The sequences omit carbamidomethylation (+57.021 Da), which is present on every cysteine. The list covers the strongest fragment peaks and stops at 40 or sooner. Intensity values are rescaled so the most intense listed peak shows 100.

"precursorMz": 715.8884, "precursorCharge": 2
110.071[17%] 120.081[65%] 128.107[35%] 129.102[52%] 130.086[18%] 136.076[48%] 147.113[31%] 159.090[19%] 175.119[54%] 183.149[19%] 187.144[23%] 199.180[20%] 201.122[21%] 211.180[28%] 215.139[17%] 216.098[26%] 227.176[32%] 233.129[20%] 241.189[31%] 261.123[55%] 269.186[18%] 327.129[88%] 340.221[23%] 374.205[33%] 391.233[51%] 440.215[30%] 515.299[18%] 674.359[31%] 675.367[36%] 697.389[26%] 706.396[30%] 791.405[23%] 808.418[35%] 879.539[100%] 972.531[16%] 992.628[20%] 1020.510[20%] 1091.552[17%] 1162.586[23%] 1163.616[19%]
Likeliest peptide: [Acetyl]-ILAATQFEPTAAR [0.80]
Marked peaks: imm. F (120.081), a1 (128.107), y1 (175.119), a2 (241.189), b2 (269.186), b3 (340.221), y5 (515.299), y7 (791.405), y9 (1020.510), y10 (1091.552), y11 (1162.586)

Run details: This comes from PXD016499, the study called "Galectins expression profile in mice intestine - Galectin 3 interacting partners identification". This one is from Mus musculus. Sample conditions: strain: C57BL/6; material: jejunum enterocytes. Digestion: trypsin. The fragmentation method was HCD.